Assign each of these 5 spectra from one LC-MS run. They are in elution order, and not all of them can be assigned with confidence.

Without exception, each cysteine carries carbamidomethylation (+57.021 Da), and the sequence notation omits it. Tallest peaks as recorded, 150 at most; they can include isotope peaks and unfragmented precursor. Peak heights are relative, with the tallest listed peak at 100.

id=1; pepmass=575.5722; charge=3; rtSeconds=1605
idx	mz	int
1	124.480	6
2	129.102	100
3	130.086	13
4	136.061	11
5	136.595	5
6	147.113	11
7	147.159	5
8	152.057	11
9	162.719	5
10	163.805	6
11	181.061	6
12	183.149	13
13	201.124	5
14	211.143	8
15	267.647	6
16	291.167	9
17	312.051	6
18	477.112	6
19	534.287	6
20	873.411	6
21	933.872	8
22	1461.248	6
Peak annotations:
147.113  y1
291.167  y3
534.287  y5
267.647  y5^2+
129.102  y1-H2O
130.086  y1-NH3
211.143  b2-NH3
Likeliest peptide: KVELS[Phospho]ES[Phospho]EEDKGSK
Confidence in the match: toss-up, 60%
Precursor neutral mass: 1723.695 Da

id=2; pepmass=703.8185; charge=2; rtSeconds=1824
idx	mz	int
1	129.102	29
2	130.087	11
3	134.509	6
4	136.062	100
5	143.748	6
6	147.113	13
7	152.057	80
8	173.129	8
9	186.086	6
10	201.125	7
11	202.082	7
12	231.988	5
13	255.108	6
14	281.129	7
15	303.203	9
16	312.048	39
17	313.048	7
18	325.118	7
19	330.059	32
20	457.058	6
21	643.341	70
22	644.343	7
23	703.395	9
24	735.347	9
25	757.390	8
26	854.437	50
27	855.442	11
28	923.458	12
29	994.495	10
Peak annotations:
147.113  y1
303.203  y3
643.341  y6
757.390  y7
854.437  y8
201.125  b2
129.102  y1-H2O
130.087  y1-NH3
923.458  y9-H3PO4
994.495  y10-H3PO4
173.129  a2
644.343  y6 isotope
855.442  y8 isotope
Likeliest peptide: LSNAS[Phospho]PNPNEGVK
Confidence in the match: near certain, 99%
Matched intensity: 43%
Bond coverage: 6 of 12
Precursor neutral mass: 1405.622 Da

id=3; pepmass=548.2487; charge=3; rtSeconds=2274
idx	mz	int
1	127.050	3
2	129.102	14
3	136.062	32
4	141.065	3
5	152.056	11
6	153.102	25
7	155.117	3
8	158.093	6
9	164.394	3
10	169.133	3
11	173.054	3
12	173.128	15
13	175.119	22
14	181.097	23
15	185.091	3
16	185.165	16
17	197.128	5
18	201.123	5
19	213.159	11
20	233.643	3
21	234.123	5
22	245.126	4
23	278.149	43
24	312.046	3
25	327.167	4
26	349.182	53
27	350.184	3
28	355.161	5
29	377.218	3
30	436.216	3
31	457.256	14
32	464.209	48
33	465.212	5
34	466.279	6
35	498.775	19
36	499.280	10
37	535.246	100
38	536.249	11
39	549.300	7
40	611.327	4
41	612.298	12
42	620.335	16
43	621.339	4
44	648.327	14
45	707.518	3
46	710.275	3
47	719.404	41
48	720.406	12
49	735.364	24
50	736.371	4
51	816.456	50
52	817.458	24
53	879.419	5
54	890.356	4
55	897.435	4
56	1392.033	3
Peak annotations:
175.119  y1
349.182  y3
464.209  y4
535.246  y5
648.327  y6
735.364  y7
173.054  b2
710.275  b6
158.093  y1-NH3
245.126  y2-NH3
355.161  b4-H3PO4
612.298  b6-H3PO4
890.356  b8-H2O
897.435  b9-H3PO4
173.128  internal-SI-CO
201.123  internal-SI
350.184  y3 isotope
465.212  y4 isotope
536.249  y5 isotope
736.371  y7 isotope
Likeliest peptide: GDS[Phospho]LKEPTSIADSSR
Confidence in the match: near certain, 99%
Matched intensity: 44%
Bond coverage: 8 of 14
Precursor neutral mass: 1641.724 Da

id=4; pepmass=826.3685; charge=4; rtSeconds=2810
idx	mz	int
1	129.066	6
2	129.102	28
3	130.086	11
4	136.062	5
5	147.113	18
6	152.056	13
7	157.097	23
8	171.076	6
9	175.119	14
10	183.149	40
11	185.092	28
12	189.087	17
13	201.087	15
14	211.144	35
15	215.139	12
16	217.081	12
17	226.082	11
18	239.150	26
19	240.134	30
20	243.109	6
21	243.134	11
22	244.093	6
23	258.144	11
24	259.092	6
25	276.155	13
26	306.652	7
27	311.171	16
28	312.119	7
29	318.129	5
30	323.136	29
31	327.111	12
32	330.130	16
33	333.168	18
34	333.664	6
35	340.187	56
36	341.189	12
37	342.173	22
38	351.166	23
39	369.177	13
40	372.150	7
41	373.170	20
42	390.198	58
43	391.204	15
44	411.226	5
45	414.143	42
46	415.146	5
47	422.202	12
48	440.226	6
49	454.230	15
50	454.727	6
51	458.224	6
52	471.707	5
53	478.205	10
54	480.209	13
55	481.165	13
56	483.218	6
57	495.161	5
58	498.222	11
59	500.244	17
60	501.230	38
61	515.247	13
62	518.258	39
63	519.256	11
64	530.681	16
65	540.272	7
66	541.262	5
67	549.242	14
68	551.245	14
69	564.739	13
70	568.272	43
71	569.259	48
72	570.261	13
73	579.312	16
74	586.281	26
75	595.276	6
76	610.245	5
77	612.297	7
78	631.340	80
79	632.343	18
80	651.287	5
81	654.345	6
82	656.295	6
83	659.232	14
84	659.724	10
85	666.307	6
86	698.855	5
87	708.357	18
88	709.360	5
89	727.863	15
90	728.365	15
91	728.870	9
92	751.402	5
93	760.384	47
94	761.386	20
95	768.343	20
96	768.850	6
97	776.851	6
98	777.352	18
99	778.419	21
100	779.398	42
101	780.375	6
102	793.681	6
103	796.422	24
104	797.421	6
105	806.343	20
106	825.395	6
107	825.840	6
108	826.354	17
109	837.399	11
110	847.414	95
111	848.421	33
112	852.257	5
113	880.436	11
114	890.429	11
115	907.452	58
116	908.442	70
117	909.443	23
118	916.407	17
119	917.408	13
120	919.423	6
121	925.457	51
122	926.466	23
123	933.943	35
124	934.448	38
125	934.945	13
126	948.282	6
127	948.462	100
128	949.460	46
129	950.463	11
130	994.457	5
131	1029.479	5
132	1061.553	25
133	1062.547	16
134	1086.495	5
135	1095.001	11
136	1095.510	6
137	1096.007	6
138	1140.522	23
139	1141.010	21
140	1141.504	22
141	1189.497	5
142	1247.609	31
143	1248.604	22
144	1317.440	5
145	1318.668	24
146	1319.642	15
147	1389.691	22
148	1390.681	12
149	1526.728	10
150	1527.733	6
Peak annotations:
147.113  y1
276.155  y2
390.198  y3
518.258  y4
631.340  y5
760.384  y6
847.414  y7
948.462  y8
1061.553  y9
1247.609  y11
1389.691  y13
1526.728  y14
933.943  y18^2+
1189.497  y22^2+
515.247  b4
586.281  b5
342.173  b6^2+
796.422  b7
925.457  b8
129.102  y1-H2O
130.086  y1-NH3
258.144  y2-H2O
373.170  y3-NH3
500.244  y4-H2O
501.230  y4-NH3
1140.522  y22-H3PO4^2+
239.150  b2-H2O
240.134  b2-NH3
369.177  b3-NH3
185.092  b3-NH3^2+
498.222  b4-NH3
568.272  b5-H2O
569.259  b5-NH3
666.307  b6-NH3
333.168  b6-H2O^2+
778.419  b7-H2O
779.398  b7-NH3
907.452  b8-H2O
908.442  b8-NH3
454.230  b8-H2O^2+
129.066  internal-GA
171.076  internal-TS-H2O
183.149  internal-PL-CO
189.087  internal-TS
201.087  internal-EA
211.144  internal-PL
215.139  internal-IT
217.081  internal-SE
226.082  internal-NE-H2O
243.109  internal-QN
243.134  internal-LE
244.093  internal-NE
259.092  internal-EE
312.119  internal-EEA-H2O
318.129  internal-TSE
330.130  internal-EEA
340.187  internal-PLE
372.150  internal-QNE
411.226  internal-EAPL
458.224  internal-KEEA
478.205  internal-PGADH
549.242  internal-PGADHA
341.189  internal-PLE isotope
391.204  y3 isotope
454.727  b8-H2O^2+ isotope
519.256  y4 isotope
570.261  b5-NH3 isotope
632.343  y5 isotope
761.386  y6 isotope
797.421  b7 isotope
848.421  y7 isotope
909.443  b8-NH3 isotope
926.466  b8 isotope
934.448  y18^2+ isotope
934.945  y18^2+ 2nd isotope
949.460  y8 isotope
950.463  y8 2nd isotope
1248.604  y11 isotope
1527.733  y14 isotope
Likeliest peptide: QKEEAPLEPSCS[Phospho]PGADHAAGEITSEIQNEK
Confidence in the match: likely, 80%
Lower-ranked matches: QKEEAPLEPS[Phospho]CSPGADHAAGEITSEIQNEK, long shot, 15%
Positional isomers that this scan does not fully resolve.
Precursor neutral mass: 3301.445 Da

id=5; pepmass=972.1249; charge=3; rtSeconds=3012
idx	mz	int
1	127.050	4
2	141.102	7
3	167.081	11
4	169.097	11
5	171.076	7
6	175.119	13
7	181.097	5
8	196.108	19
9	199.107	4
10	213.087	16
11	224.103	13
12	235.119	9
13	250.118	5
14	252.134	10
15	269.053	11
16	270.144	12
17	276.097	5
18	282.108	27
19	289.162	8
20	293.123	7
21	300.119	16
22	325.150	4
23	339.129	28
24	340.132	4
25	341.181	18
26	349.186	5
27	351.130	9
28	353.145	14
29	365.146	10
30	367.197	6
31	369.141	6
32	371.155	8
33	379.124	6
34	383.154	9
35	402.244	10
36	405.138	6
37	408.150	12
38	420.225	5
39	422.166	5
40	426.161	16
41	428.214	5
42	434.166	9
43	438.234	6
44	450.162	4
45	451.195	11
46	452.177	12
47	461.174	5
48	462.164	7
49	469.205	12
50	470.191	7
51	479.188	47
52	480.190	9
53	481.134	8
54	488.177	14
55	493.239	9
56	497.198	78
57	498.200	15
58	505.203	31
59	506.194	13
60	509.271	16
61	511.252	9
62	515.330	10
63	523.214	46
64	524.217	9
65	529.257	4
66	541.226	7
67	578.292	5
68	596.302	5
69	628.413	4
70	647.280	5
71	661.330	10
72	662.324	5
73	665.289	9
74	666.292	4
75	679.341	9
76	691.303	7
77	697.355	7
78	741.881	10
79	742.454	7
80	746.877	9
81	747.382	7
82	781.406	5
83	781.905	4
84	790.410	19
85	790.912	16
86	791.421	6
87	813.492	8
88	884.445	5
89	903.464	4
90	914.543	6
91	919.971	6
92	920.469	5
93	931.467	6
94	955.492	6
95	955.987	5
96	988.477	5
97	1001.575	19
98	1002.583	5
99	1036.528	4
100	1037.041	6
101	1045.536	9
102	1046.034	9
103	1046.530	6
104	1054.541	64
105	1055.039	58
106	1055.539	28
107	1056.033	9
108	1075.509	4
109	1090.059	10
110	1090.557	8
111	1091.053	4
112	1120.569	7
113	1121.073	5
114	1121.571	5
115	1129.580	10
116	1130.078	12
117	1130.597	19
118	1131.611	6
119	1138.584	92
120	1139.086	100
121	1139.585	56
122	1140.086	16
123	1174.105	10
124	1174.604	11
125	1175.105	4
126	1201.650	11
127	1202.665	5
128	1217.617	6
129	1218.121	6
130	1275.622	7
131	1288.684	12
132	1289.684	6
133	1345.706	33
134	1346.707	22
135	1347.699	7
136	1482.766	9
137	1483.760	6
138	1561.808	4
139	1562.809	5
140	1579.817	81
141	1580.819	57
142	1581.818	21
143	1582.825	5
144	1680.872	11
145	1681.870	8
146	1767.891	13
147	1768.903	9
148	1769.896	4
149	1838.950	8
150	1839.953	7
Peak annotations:
175.119  y1
289.162  y2
402.244  y3
515.330  y4
628.413  y5
742.454  y6
813.492  y7
914.543  y8
1001.575  y9
1201.650  y11
1288.684  y12
1345.706  y13
1482.766  y14
741.881  y14^2+
1579.817  y15
790.410  y15^2+
1680.872  y16
1767.891  y17
884.445  y17^2+
1838.950  y18
919.971  y18^2+
955.492  y19^2+
1054.541  y21^2+
1090.059  y22^2+
1138.584  y23^2+
1174.105  y24^2+
1217.617  y25^2+
269.053  b2
481.134  b4
1561.808  y15-H2O
1562.809  y15-NH3
781.406  y15-H2O^2+
1045.536  y21-H2O^2+
1129.580  y23-H2O^2+
171.076  b2-H3PO4
383.154  b4-H3PO4
470.191  b5-H3PO4
541.226  b6-H3PO4
141.102  internal-AP-CO
169.097  internal-AP
181.097  internal-PT-H2O
199.107  internal-PT
213.087  internal-PD
235.119  internal-PH
252.134  internal-APT-H2O
270.144  internal-APT
282.108  internal-PDS-H2O
300.119  internal-PDS
341.181  internal-APTA
367.197  internal-PAPT
371.155  internal-PDSA
428.214  internal-PTAAS
438.234  internal-PAPTA
509.271  internal-PAPTAA
529.257  internal-PTAAST
781.905  y15-H2O^2+ isotope
790.912  y15^2+ isotope
791.421  y15^2+ 2nd isotope
920.469  y18^2+ isotope
955.987  y19^2+ isotope
1002.583  y9 isotope
1046.034  y21-H2O^2+ isotope
1046.530  y21-H2O^2+ 2nd isotope
1055.039  y21^2+ isotope
1055.539  y21^2+ 2nd isotope
1056.033  y21^2+ 3rd isotope
1090.557  y22^2+ isotope
1091.053  y22^2+ 2nd isotope
1130.078  y23-H2O^2+ isotope
1139.086  y23^2+ isotope
1139.585  y23^2+ 2nd isotope
1140.086  y23^2+ 3rd isotope
1174.604  y24^2+ isotope
1175.105  y24^2+ 2nd isotope
1218.121  y25^2+ isotope
1289.684  y12 isotope
1346.707  y13 isotope
1347.699  y13 2nd isotope
1483.760  y14 isotope
1580.819  y15 isotope
1581.818  y15 2nd isotope
1582.825  y15 3rd isotope
1681.870  y16 isotope
1768.903  y17 isotope
1769.896  y17 2nd isotope
1839.953  y18 isotope
Likeliest peptide: TS[Phospho]PDSAPAPTAASTPHGSAESTANLLLNR
Confidence in the match: near certain, 98%
Matched intensity: 65%
Bond coverage: 24 of 28
Precursor neutral mass: 2913.353 Da

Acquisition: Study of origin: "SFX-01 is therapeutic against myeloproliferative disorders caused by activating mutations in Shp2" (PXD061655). The sample was taken from Mus musculus. CD11b+ bone marrow cells lysed in 8 M urea with phosphatase inhibitors; 110 µg protein trypsin-digested; desalting and TiO2 phosphopeptide enrichment on AssayMAP Bravo; nanoLC (60 min gradient) on Q Exactive Plus, data-dependent top15. The sample: material: CD11b+ myeloid bone marrow cells; genotype: Ptpn11 D61G heterozygous; time: 2 h; medium: serum-free medium; extract: TiO2-enriched phosphopeptides. The protease here was trypsin.